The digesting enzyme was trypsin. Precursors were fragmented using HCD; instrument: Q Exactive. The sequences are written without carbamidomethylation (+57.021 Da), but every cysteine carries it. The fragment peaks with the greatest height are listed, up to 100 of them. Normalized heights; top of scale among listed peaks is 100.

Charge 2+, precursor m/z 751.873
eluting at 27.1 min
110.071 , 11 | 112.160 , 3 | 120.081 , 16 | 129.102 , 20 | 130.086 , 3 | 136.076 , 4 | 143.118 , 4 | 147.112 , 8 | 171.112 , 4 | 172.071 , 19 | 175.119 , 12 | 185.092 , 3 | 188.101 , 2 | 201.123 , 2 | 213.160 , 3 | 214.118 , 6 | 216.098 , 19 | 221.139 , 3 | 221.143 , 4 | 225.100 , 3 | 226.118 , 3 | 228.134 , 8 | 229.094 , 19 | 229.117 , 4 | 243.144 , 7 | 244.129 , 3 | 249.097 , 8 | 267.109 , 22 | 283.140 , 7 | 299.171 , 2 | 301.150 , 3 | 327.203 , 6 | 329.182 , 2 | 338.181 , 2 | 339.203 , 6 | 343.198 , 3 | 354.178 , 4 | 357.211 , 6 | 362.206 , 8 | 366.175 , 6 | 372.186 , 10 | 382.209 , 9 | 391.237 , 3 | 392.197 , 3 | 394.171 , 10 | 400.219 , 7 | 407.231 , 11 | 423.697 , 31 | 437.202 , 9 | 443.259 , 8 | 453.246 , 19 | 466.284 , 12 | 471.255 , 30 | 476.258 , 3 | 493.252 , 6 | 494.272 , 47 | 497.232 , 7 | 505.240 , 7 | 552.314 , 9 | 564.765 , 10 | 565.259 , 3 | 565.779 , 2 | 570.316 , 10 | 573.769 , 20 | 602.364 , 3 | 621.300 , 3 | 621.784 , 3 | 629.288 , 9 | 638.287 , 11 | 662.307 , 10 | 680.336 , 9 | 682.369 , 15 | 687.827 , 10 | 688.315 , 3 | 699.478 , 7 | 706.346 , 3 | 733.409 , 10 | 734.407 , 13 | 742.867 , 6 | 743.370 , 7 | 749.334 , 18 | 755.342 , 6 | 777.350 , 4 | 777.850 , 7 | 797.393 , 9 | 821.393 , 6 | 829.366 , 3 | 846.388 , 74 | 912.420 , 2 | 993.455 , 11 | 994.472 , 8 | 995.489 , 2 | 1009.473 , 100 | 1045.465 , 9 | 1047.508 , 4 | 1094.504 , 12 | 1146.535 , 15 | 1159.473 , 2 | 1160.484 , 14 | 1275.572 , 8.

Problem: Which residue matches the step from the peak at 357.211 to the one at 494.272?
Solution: The interval measures 137.061 and matches histidine (H), residue mass 137.059.

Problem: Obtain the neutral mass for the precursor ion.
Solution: The neutral mass is 1501.731 Da, from (m/z − 1.00728) × 2.

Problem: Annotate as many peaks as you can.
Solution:
ion	m/z
y1	175.119
y6	682.369
y7	797.393
y8	912.420
y9	1009.473
y9++	505.240
y10	1146.535
y10++	573.769
y11	1275.572
y11++	638.287
y12++	687.827
b3	357.211
b4	494.272
b6	706.346
y10-H2O++	564.765
y10-NH3++	565.259
y11-H2O++	629.288
b3-H2O	339.203
b4-H2O	476.258
parent-H2O++	742.867
internal-AAA	214.118
internal-VEH	366.175
immonium H	110.071
immonium F	120.081
parent-H2O++ 13C	743.370

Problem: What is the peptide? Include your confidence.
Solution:
- KVEHPDDFAAAFR, probability 0.99
Likely interfering peptide: TNTDGNKEQGITFPSGGMQNR [z=3] - b2 216.098, y6 662.307, y7 749.334, y8 846.388, y9 993.455, y10 1094.504